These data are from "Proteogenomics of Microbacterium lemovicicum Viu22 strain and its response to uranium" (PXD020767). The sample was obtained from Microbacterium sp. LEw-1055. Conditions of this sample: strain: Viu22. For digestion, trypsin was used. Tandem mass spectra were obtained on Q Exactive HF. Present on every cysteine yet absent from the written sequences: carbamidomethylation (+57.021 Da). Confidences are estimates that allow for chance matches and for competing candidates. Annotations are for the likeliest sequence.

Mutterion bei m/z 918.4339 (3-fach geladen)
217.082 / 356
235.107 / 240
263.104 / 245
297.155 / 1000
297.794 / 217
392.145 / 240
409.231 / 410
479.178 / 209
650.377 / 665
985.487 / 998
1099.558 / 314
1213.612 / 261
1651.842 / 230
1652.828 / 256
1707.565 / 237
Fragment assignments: 409.231 y3 +PHR | 650.377 y6 +GAL | 985.487 y9 +GYD | 217.082 b2 +TD | 479.178 b4 +FD | 235.107 FS internal | 263.104 DF internal | 297.155 PAQ internal | 392.145 FDE internal
First choice: TDFDEFSFLPAQAADIGYDGALPHR, probability 0.90
Modified residues: none
Formula: C125H177N31O40
Theoretical neutral mass: 2752.2769 Da
Precursor error: +1.1 ppm
Intensity explained: 74%
Cleavages seen: 5 of 24
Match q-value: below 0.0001